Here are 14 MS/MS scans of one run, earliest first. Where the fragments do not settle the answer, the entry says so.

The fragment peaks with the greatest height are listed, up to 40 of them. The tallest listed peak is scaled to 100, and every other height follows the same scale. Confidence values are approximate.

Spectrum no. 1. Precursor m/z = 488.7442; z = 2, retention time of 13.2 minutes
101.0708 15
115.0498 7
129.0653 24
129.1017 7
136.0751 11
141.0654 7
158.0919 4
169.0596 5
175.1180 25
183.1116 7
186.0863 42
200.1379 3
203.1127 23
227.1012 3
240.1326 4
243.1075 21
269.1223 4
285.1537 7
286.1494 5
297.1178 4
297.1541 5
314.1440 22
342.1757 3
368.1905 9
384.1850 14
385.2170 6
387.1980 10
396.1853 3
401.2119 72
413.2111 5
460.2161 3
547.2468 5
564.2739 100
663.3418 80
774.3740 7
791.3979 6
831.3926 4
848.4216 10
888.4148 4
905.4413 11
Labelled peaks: {"175.1180": "y1 +R", "401.2119": "y3 +PE", "564.2739": "y4 +Y", "663.3418": "y5 +V", "791.3979": "y6 +Q", "848.4216": "y7 +G", "905.4413": "y8 +G", "129.0653": "b2 +AG", "186.0863": "b3 +G", "314.1440": "b4 +Q", "413.2111": "b5 +V", "286.1494": "y2-18", "384.1850": "y3-17", "547.2468": "y4-17", "774.3740": "y6-17", "387.1980": "y6-18^2", "831.3926": "y7-17", "888.4148": "y8-17", "297.1178": "b4-17", "396.1853": "b5-17", "101.0708": "a2", "158.0919": "a3", "385.2170": "a5", "115.0498": "int GG", "227.1012": "int PE", "243.1075": "int GGQ", "285.1537": "int GQV", "342.1757": "int GGQV", "136.0751": "immonium Y"}
Putative peptide: AGGQVYPER
Certainty: confident
Other possibilities: none
Explained intensity: 87%; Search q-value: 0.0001; From protein: thioredoxin-dependent peroxiredoxin (LOC116302337, A0A6P8IL11); Measured neutral mass: 975.474 Da

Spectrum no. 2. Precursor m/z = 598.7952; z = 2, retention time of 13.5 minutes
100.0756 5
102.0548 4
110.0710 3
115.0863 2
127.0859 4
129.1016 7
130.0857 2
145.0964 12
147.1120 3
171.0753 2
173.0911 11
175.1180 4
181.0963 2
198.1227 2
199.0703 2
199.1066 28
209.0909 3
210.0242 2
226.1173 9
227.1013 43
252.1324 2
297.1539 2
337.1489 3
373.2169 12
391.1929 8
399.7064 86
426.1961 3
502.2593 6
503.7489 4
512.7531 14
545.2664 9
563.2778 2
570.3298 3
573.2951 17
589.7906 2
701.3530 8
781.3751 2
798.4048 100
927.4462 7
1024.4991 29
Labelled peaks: {"175.1180": "y1 +R", "373.2169": "y3 +PT", "502.2593": "y4 +E", "573.2951": "y5 +A", "701.3530": "y6 +Q", "798.4048": "y7 +P", "399.7064": "y7^2", "927.4462": "y8 +E", "1024.4991": "y9 +P", "512.7531": "y9^2", "563.2778": "y10^2 +T", "173.0911": "b2 +AT", "781.3751": "y7-17", "391.1929": "y7-17^2", "503.7489": "y9-18^2", "252.1324": "b3-18", "145.0964": "a2", "589.7906": "p-18^2", "181.0963": "int TP-18", "198.1227": "int PQ-28", "199.1066": "int TP", "209.0909": "int PE-18", "226.1173": "int PQ", "227.1013": "int PE", "297.1539": "int PQA", "426.1961": "int EPQA", "102.0548": "immonium E"}
Putative peptide: ATPEPQAEPTR
Certainty: confident
Other possibilities: none
Explained intensity: 90%; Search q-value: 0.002; From protein: Band 4.1-like protein 1 (LOC116288924, A0A6P8HGD4); Measured neutral mass: 1195.576 Da

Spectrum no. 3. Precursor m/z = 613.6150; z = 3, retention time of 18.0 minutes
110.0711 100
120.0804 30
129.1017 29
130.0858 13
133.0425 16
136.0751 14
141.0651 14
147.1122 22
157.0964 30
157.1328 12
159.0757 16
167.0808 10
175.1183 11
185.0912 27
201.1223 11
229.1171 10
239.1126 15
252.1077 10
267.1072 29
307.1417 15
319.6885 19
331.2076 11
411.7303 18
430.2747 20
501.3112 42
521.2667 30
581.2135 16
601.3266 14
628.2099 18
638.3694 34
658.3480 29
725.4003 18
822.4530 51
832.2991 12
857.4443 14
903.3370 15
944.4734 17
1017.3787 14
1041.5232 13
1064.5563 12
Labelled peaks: {"175.1183": "y1 +R", "331.2076": "y3 +VG", "430.2747": "y4 +V", "501.3112": "y5 +A", "638.3694": "y6 +H", "319.6885": "y6^2", "725.4003": "y7 +S", "822.4530": "y8 +P", "411.7303": "y8^2", "1064.5563": "y11 +GAN", "267.1072": "b2 +HE", "628.2099": "b5 +SC[Carbamidomethyl]N", "832.2991": "b7 +FG", "903.3370": "b8 +A", "1017.3787": "b9 +N", "239.1126": "a2", "129.1017": "int VG-28", "157.0964": "int VG", "167.0808": "int PS-18", "185.0912": "int PS", "110.0711": "immonium H", "120.0804": "immonium F", "133.0425": "immonium C(cam)"}
Putative peptide: HESC[Carbamidomethyl]NFGANPSHAVVGR
Certainty: confident
Other possibilities: none
Explained intensity: 68%; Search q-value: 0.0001; From protein: Melanotransferrin-like (LOC116294813, A0A6P8HPN3); Measured neutral mass: 1837.823 Da

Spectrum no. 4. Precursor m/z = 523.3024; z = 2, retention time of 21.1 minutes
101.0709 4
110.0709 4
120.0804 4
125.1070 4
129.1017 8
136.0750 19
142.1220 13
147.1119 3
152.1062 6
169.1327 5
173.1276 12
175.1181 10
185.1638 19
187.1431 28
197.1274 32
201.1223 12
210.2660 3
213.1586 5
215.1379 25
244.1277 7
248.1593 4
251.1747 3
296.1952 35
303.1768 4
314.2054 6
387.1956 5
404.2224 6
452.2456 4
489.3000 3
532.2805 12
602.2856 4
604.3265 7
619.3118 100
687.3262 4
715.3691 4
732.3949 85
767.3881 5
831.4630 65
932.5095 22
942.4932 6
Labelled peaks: {"175.1181": "y1 +R", "303.1768": "y2 +Q", "404.2224": "y3 +T", "532.2805": "y4 +Q", "619.3118": "y5 +S", "732.3949": "y6 +I", "831.4630": "y7 +V", "932.5095": "y8 +T", "215.1379": "b2 +LT", "314.2054": "b3 +V", "387.1956": "y3-17", "602.2856": "y5-17", "715.3691": "y6-17", "197.1274": "b2-18", "296.1952": "b3-18", "187.1431": "a2", "173.1276": "int TV-28", "185.1638": "int VI-28", "201.1223": "int TV", "213.1586": "int VI", "101.0709": "immonium Q"}
Putative peptide: LTVISQTQR
Certainty: confident
Other possibilities: none
Explained intensity: 82%; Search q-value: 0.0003; From protein: Large ribosomal subunit protein uL29 (LOC116294964, A0A6P8I0W4); Measured neutral mass: 1044.590 Da

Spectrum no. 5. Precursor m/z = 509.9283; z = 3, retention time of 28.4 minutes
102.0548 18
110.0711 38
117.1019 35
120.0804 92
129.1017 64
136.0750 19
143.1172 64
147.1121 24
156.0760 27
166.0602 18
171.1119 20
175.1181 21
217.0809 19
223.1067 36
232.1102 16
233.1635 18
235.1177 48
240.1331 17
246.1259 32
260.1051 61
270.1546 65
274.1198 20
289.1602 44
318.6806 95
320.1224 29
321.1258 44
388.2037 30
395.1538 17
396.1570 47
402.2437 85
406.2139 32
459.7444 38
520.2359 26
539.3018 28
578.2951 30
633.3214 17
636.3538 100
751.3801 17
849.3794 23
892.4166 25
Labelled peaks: {"175.1181": "y1 +R", "289.1602": "y3 +GG", "402.2437": "y4 +L", "539.3018": "y5 +H", "270.1546": "y5^2", "636.3538": "y6 +P", "318.6806": "y6^2", "751.3801": "y7 +D", "578.2951": "y10^2 +FEK", "260.1051": "b2 +VC[Carbamidomethyl]", "892.4166": "b7", "232.1102": "a2", "143.1172": "int LG-28", "171.1119": "int LG", "235.1177": "int PH", "246.1259": "int C[Carbamidomethyl]I-28", "274.1198": "int C[Carbamidomethyl]I", "520.2359": "int FEKD", "102.0548": "immonium E", "110.0711": "immonium H", "120.0804": "immonium F"}
Putative peptide: VC[Carbamidomethyl]IFEKDPHLGGR
Certainty: leaning
Other possibilities: none
Measured neutral mass: 1526.763 Da

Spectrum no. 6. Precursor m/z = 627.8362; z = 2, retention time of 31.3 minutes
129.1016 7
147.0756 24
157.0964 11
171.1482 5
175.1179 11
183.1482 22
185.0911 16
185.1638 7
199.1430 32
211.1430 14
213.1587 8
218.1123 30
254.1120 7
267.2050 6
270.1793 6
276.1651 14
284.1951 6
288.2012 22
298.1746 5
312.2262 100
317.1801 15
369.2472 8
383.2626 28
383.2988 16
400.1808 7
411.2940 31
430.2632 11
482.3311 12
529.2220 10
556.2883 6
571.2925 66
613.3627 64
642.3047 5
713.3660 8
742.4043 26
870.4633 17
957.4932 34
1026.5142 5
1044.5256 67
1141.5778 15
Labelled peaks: {"175.1179": "y1 +R", "288.2012": "y2 +L", "613.3627": "y5 +PVE", "742.4043": "y6 +E", "870.4633": "y7 +Q", "957.4932": "y8 +S", "1044.5256": "y9 +S", "1141.5778": "y10 +P", "571.2925": "y10^2", "211.1430": "b2 +LP", "298.1746": "b3 +S", "642.3047": "b6 +SQE", "1026.5142": "y9-18", "183.1482": "a2", "270.1793": "a3", "157.0964": "int PS-28", "185.0911": "int PS", "400.1808": "int PSSQ", "529.2220": "int PSSQE"}
Putative peptide: LPSSQEPVELR
Certainty: confident
Other possibilities: none
Explained intensity: 53%; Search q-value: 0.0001; From protein: Tight junction protein ZO-1-like isoform X1 (LOC116307187, A0A6P8J083); Measured neutral mass: 1253.658 Da

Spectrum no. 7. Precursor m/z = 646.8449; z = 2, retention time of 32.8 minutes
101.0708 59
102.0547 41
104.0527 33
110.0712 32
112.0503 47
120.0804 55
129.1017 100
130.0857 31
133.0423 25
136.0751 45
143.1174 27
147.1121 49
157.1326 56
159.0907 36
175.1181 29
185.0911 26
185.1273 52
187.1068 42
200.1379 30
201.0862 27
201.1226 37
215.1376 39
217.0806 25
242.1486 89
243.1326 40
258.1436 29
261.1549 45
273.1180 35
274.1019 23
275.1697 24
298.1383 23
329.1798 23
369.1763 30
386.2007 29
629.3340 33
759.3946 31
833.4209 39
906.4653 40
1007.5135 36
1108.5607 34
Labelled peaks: {"147.1121": "y1 +K", "261.1549": "y2 +N", "759.3946": "y6", "906.4653": "y7 +F", "1007.5135": "y8 +T", "1108.5607": "y9 +T", "185.1273": "b2 +LA", "129.1017": "y1-18", "130.0857": "y1-17", "157.1326": "a2", "101.0708": "immonium Q", "102.0547": "immonium E", "120.0804": "immonium F"}
Putative peptide: LATTFQEQLNK
Certainty: confident
Other possibilities: none
Explained intensity: 41%; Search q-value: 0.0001; From protein: Aspartyl aminopeptidase (LOC116295452, A0A6P8HRV8); Measured neutral mass: 1291.675 Da

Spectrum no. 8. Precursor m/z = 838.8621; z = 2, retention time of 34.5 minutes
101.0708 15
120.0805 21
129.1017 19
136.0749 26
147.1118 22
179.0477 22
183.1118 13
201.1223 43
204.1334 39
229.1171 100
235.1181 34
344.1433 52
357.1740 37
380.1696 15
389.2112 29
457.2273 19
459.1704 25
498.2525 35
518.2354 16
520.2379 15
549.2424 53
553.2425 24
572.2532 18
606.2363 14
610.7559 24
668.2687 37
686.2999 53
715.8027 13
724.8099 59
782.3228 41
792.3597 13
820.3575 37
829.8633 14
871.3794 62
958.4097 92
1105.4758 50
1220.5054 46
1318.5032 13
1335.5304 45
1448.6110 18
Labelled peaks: {"147.1118": "y1 +K", "204.1334": "y2 +G", "389.2112": "y4 +GQ", "549.2424": "y5 +C[Carbamidomethyl]", "686.2999": "y6 +H", "871.3794": "y8 +GQ", "958.4097": "y9 +S", "1105.4758": "y10 +F", "553.2425": "y10^2", "1220.5054": "y11 +D", "610.7559": "y11^2", "1335.5304": "y12 +D", "668.2687": "y12^2", "1448.6110": "y13 +L", "724.8099": "y13^2", "782.3228": "y14^2 +D", "229.1171": "b2 +ID", "457.2273": "b4 +LD", "572.2532": "b5 +D", "129.1017": "y1-18", "1318.5032": "y12-17", "715.8027": "y13-18^2", "201.1223": "a2", "829.8633": "p-18^2", "344.1433": "int DLD", "459.1704": "int DLDD", "101.0708": "immonium Q", "120.0805": "immonium F"}
Putative peptide: IDLDDFSGQHC[Carbamidomethyl]GQGK
Certainty: fairly confident
Other possibilities: none
Explained intensity: 79%; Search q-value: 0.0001; Measured neutral mass: 1675.710 Da

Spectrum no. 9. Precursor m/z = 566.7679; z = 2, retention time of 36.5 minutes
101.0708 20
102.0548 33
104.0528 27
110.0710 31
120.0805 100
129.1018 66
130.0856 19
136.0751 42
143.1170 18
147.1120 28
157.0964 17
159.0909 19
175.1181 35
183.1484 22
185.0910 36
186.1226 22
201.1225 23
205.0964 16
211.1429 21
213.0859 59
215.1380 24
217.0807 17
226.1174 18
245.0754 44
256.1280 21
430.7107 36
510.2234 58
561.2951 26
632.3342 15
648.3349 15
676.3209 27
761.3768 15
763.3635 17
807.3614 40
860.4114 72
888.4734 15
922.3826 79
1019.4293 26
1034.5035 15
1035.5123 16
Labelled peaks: {"175.1181": "y1 +R", "561.2951": "y5", "676.3209": "y6 +D", "807.3614": "y7 +M", "922.3826": "y8 +D", "510.2234": "y9^2 +P", "211.1429": "b2 +LP", "183.1484": "a2", "102.0548": "immonium E", "104.0528": "immonium M"}
Putative peptide: LPDMDESGLR
Certainty: confident
Other possibilities: none
Explained intensity: 29%; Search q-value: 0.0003; From protein: 50 kDa hatching enzyme-like (LOC116289243, A0A6P8HHB5); Measured neutral mass: 1131.521 Da

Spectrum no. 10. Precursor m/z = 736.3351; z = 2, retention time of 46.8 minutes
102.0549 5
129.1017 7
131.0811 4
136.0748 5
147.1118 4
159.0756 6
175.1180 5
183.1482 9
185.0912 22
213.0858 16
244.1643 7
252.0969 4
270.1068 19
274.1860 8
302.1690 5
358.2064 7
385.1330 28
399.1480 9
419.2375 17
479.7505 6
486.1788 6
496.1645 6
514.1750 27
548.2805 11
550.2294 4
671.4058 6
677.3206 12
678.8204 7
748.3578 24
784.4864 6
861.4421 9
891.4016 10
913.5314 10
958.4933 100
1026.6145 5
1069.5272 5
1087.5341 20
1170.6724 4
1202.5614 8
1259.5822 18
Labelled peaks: {"175.1180": "y1 +R", "419.2375": "y3 +PF", "548.2805": "y4 +E", "677.3206": "y5 +E", "748.3578": "y6 +A", "861.4421": "y7 +I", "958.4933": "y8 +P", "479.7505": "y8^2", "1087.5341": "y9 +E", "1202.5614": "y10 +D", "1259.5822": "y11 +G", "678.8204": "y12^2 +P", "213.0858": "b2 +DP", "270.1068": "b3 +G", "385.1330": "b4 +D", "514.1750": "b5 +E", "1069.5272": "y9-18", "252.0969": "b3-18", "496.1645": "b5-18", "185.0912": "a2", "486.1788": "a5", "399.1480": "int PGDE", "102.0549": "immonium E"}
Putative peptide: DPGDEPIAEEPFR
Certainty: confident
Other possibilities: none
Explained intensity: 78%; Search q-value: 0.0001; From protein: Mitogen-activated protein kinase (LOC116289672, A0A6P8H7T1); Measured neutral mass: 1470.656 Da

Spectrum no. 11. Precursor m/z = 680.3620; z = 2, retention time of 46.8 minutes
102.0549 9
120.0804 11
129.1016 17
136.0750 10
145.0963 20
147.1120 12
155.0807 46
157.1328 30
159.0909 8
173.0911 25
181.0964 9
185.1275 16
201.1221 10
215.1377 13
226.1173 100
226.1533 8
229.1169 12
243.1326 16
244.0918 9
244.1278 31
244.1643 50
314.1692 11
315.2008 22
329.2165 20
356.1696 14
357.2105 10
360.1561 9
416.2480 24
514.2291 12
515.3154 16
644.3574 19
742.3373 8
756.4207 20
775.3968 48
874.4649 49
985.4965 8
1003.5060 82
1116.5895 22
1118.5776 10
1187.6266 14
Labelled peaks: nothing assigned
Putative peptide: not identified
Measured neutral mass: 1358.709 Da

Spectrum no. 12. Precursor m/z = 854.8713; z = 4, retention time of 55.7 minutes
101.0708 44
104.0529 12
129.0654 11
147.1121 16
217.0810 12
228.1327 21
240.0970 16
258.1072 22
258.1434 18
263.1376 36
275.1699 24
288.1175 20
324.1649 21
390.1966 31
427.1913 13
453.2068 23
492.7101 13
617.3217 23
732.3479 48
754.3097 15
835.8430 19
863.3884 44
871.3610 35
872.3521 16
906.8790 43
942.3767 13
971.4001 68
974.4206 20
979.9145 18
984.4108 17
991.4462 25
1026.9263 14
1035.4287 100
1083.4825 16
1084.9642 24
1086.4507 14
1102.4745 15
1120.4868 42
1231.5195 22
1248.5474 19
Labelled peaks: nothing assigned
Putative peptide: no reliable match
Measured neutral mass: 3415.456 Da

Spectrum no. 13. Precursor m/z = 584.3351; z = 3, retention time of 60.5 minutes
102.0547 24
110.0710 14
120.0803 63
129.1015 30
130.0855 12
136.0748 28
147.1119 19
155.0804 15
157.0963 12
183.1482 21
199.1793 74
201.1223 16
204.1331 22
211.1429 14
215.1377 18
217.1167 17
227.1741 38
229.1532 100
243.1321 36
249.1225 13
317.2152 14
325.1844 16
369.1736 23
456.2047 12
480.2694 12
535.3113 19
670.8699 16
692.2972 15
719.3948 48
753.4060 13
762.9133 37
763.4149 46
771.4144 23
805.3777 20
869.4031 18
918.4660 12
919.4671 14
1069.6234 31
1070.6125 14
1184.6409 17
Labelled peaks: {"147.1119": "y1 +K", "204.1331": "y2 +G", "317.2152": "y3 +L", "1069.6234": "y10", "535.3113": "y10^2", "1184.6409": "y11 +D", "670.8699": "y13^2 +GV", "719.3948": "y14^2 +P", "762.9133": "y15^2 +S", "227.1741": "b2 +IL", "129.1015": "y1-18", "130.0855": "y1-17", "199.1793": "a2", "369.1736": "int PGVD", "102.0547": "immonium E", "763.4149": "y15^2 M+1"}
Putative peptide: ILSPGVDPLKDVEALGK
Certainty: confident
Other possibilities: none
Explained intensity: 47%; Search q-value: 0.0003; From protein: LOW QUALITY PROTEIN: dynein beta chain, ciliary-like (LOC116291215, A0A6P8HER0); Measured neutral mass: 1749.983 Da

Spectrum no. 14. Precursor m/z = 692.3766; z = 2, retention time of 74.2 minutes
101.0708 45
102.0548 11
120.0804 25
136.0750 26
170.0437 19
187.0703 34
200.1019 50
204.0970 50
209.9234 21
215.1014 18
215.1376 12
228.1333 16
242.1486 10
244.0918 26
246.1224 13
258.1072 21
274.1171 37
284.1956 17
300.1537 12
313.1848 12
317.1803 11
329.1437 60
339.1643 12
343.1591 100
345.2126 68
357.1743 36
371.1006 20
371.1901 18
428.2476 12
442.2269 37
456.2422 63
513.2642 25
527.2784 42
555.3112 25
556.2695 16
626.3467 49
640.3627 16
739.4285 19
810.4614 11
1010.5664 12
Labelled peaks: {"204.0970": "y2 +NA", "317.1803": "y3 +L", "215.1014": "b2 +VD", "343.1591": "b3 +Q", "456.2422": "b4 +I", "555.3112": "b5 +V", "626.3467": "b6 +A", "739.4285": "b7 +I", "810.4614": "b8 +A", "187.0703": "y2-17", "300.1537": "y3-17", "556.2695": "y5-18", "428.2476": "a4", "284.1956": "int IVA", "313.1848": "int IAQ", "329.1437": "int AQE", "357.1743": "int DQI", "371.1901": "int QEL", "442.2269": "int IAQE", "101.0708": "immonium Q", "102.0548": "immonium E"}
Putative peptide: VDQIVAIAQELNA
Certainty: confident
Other possibilities: none
Explained intensity: 58%; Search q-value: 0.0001; From protein: Alpha-actinin-1-like (LOC116297027, A0A6P8HXB0); Measured neutral mass: 1382.739 Da

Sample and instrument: Sample organism: Actinia fragacea. Sample details: extract: SDT buffer protein extract, trypsin digest. For digestion, trypsin was used. The peptide ions were fragmented by HCD; the mass spectrometer was Q Exactive HF.